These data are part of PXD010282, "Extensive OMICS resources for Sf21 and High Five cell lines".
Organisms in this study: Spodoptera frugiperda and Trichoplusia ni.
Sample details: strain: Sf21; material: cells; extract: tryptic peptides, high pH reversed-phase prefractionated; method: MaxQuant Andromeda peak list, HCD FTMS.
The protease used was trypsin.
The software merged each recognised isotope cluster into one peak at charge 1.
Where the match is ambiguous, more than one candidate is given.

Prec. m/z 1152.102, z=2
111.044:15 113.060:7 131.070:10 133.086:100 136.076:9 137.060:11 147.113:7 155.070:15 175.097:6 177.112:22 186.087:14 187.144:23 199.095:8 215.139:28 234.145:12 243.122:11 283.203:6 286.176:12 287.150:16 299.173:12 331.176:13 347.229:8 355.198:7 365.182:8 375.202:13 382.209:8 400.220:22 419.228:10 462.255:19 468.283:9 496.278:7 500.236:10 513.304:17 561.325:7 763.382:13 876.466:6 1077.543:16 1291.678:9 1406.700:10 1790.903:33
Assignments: y1 147.113, internal-AN 186.087, a2 187.144, b2 215.139, y2 234.145, b3 286.176, internal-LAN 299.173, y3 347.229, b4-H2O 382.209, b4 400.220, y4 462.255, b5-NH3 496.278, internal-PSSLD 500.236, b5 513.304, y5 561.325, y7 763.382, y8 876.466, y10 1077.543, y12 1291.678, y13 1406.700, y17 1790.903
Sequence: TLANLPSSLDTLSNLSDVDLSK
Confidence: 99%
Molecular formula: C98H167N25O38
Calculated monoisotopic mass: 2302.1904 Da
Matched intensity: 50%
Cleavages seen: 14 of 21
Neutral mass: 2302.189 Da
Residues the ladder does not order: T1-L2, P6-L9, T11-L12, S13-N14, S16-D17